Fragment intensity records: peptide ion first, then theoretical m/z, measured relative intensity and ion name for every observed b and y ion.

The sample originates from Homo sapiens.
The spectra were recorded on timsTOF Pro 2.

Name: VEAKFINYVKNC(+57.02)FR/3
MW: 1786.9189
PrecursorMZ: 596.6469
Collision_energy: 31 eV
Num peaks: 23
300.155 26 b3
362.682 71 y5²⁺
412.216 83 y6²⁺
428.250 100 b4
482.218 43 y3
493.747 61 y7²⁺
550.769 30 y8²⁺
575.319 90 b5
596.261 60 y4
607.311 73 y9²⁺
680.845 60 y10²⁺
688.403 50 b6
724.356 62 y5
744.893 66 y11²⁺
780.411 62 y12²⁺
802.446 43 b7
807.411 39 b13²⁺
823.424 41 y6
844.932 73 y13²⁺
965.509 25 b8
986.488 27 y7
1100.531 55 y8
1213.615 14 y9

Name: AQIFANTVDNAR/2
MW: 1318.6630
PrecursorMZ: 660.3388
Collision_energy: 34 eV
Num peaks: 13
200.103 24 b2
313.187 88 b3
360.199 32 y3
460.255 33 b4
475.226 32 y4
531.293 22 b5
574.294 84 y5
675.342 20 y6
789.385 45 y7
845.452 5 b8
860.422 67 y8
1007.490 100 y9
1120.575 42 y10

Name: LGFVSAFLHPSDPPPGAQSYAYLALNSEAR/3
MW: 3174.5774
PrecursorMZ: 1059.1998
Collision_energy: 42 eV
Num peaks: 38
375.199 49 y3
437.243 42 y8²⁺
462.231 12 y4
554.293 34 y10²⁺
576.274 12 y5
636.325 21 b12²⁺
684.851 23 b13²⁺
689.358 22 y6
722.387 29 b7
733.377 29 b14²⁺
743.370 12 y13²⁺
760.395 100 y7
835.471 21 b8
845.933 12 b17²⁺
873.479 66 y8
904.452 45 y17²⁺
952.979 25 y18²⁺
953.478 32 b19²⁺
972.530 55 b9
1010.492 21 y19²⁺
1035.010 58 b20²⁺
1036.542 41 y9
1070.529 32 b21²⁺
1102.535 25 y21²⁺
1107.579 21 y10
1152.060 79 b22²⁺
1156.615 21 b11
1208.602 25 b23²⁺
1244.121 22 b24²⁺
1270.643 23 y11
1271.642 25 b12
1301.140 44 y24²⁺
1357.675 9 y12
1357.684 22 b26²⁺
1368.695 9 b13
1380.175 20 y26²⁺
1429.709 38 y27²⁺
1485.733 22 y13

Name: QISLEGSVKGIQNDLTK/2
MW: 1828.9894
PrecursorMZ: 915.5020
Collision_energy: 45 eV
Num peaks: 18
242.150 58 b2
248.160 45 y2
329.182 71 b3
361.245 100 y3
442.266 32 b4
476.271 39 y4
571.309 32 b5
590.314 18 y5
718.373 37 y6
888.479 45 y8
1016.573 69 y9
1112.631 44 b11
1115.642 58 y10
1259.695 16 y12
1388.738 16 y13
1469.759 16 b14
1501.822 16 y14
1588.854 52 y15

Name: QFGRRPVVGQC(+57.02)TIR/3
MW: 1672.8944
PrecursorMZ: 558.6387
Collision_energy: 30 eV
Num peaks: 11
323.183 100 b5²⁺
549.281 98 y4
563.317 42 b10²⁺
643.333 54 b11²⁺
645.358 90 b5
693.857 84 b12²⁺
734.361 62 y6
750.399 24 b13²⁺
833.430 20 y7
841.479 50 b7
1029.551 48 y9

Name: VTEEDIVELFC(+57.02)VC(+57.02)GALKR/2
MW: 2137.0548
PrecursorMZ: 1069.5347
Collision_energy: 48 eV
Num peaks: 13
303.214 56 y2
330.166 17 b3
416.298 46 y3
544.357 14 y5
574.235 100 b5
687.320 95 b6
704.387 51 y6
803.456 13 y7
915.431 15 b8
963.486 51 y8
1110.555 17 y9
1223.639 35 y10
1352.681 13 y11

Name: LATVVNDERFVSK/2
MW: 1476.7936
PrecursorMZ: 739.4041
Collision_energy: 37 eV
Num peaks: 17
234.145 100 y2
286.176 97 b3
333.213 55 y3
385.245 32 b4
480.282 45 y4
484.313 34 b5
598.356 37 b6
636.383 40 y5
765.425 52 y6
880.452 16 y7
994.495 94 y8
1093.564 52 y9
1145.595 71 b10
1192.632 16 y10
1244.663 65 b11
1293.680 18 y11
1364.717 39 y12

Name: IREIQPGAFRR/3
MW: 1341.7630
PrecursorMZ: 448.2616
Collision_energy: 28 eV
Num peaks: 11
352.204 92 y6²⁺
399.235 47 b3
416.233 51 y7²⁺
472.775 83 y8²⁺
512.319 90 b4
537.296 61 y9²⁺
549.326 19 y4
606.347 100 y5
640.378 71 b5
703.400 59 y6
794.452 19 b7

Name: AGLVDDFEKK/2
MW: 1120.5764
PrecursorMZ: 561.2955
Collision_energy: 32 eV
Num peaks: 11
242.150 76 b3
275.208 72 y2
341.218 17 b4
404.250 17 y3
551.319 43 y4
666.346 100 y5
781.373 40 y6
847.383 40 b8
880.441 93 y7
993.525 40 y8
1050.547 17 y9

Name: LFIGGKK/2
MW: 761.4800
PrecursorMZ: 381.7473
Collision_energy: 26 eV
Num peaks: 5
261.160 10 b2
275.208 33 y2
389.251 100 y4
488.287 18 b5
649.403 39 y6

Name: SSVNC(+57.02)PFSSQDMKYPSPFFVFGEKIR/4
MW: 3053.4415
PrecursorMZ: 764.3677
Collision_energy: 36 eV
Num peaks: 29
274.140 76 b3
288.203 32 y2
301.685 65 y5²⁺
375.219 56 y6²⁺
388.183 18 b4
416.298 31 y3
424.753 56 y7²⁺
498.287 68 y8²⁺
545.341 62 y4
548.213 96 b5
602.362 49 y5
620.348 100 y10²⁺
645.266 65 b6
663.864 34 y11²⁺
712.390 35 y12²⁺
749.430 84 y6
793.922 71 y13²⁺
848.499 43 y7
923.490 79 y15²⁺
995.567 31 y8
1045.032 51 y17²⁺
1088.548 31 y18²⁺
1132.064 15 y19²⁺
1142.636 49 y9
1205.599 16 y20²⁺
1239.688 22 y10
1254.125 15 y21²⁺
1326.720 15 y11
1423.773 16 y12

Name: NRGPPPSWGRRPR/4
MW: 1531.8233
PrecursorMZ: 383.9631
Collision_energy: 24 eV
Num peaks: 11
271.151 14 b2
272.172 23 y2
321.201 30 y5²⁺
328.173 58 b3
414.241 27 y6²⁺
425.226 17 b4
428.273 6 y3
457.757 25 y7²⁺
506.283 100 y8²⁺
554.810 13 y9²⁺
631.847 16 y11²⁺

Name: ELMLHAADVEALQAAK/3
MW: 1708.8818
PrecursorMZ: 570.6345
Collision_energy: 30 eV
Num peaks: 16
289.187 70 y3
417.246 100 y4
508.275 14 y10²⁺
530.330 69 y5
601.367 94 y6
612.323 69 y12²⁺
624.317 20 b5
668.865 37 y13²⁺
695.354 31 b6
730.409 14 y7
734.385 87 y14²⁺
881.419 19 b8
980.487 31 b9
1015.542 41 y10
1086.579 17 y11
1223.638 14 y12

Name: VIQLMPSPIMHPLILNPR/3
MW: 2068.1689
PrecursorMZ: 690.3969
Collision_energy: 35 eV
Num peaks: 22
341.218 65 b3
411.763 25 y7²⁺
454.302 94 b4
480.293 61 y8²⁺
499.299 22 y4
545.813 10 y9²⁺
612.383 11 y5
650.882 92 y11²⁺
682.396 11 b6
694.398 68 y12²⁺
725.467 39 y6
742.924 75 y13²⁺
808.444 100 y14²⁺
822.520 88 y7
864.986 21 y15²⁺
959.578 71 y8
1090.619 11 y9
1203.703 38 y10
1300.756 10 y11
1387.788 14 y12
1457.801 22 b13
1484.841 29 y13